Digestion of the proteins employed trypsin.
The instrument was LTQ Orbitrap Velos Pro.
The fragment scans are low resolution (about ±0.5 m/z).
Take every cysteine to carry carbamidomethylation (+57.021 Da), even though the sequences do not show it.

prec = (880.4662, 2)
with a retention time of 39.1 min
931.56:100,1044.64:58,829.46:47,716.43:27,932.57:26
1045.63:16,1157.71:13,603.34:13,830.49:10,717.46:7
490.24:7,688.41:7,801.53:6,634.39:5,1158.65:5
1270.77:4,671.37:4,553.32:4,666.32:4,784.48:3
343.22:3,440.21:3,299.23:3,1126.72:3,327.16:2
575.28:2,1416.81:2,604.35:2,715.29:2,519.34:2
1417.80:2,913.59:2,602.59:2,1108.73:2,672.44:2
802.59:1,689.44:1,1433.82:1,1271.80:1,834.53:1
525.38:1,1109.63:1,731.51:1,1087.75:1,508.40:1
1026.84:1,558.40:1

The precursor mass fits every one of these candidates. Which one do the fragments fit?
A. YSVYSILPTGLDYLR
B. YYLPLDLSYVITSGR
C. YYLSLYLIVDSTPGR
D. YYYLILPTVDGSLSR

D = YYYLILPTVDGSLSR. Per candidate, the matched b and y ions number 0 for A, 4 for B, 5 for C and 14 for D.

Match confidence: 0.99
Matched peaks: 299.23 a(2), 327.16 b(2), 490.24 b(3), 519.34 y(5), 575.28 a(4), 603.34 b(4), 604.35 b(4) 13C, 634.39 y(6), 688.41 a(5), 715.29 y(7)-18, 716.43 b(5), 801.53 a(6), 829.46 b(6), 830.49 b(6) 13C, 931.56 y(9), 932.57 y(9) 13C, 1044.64 y(10), 1045.63 y(10) 13C, 1126.72 b(9), 1157.71 y(11), 1158.65 y(11) 13C, 1416.81 y(13)-17, 1417.80 y(13)-17 13C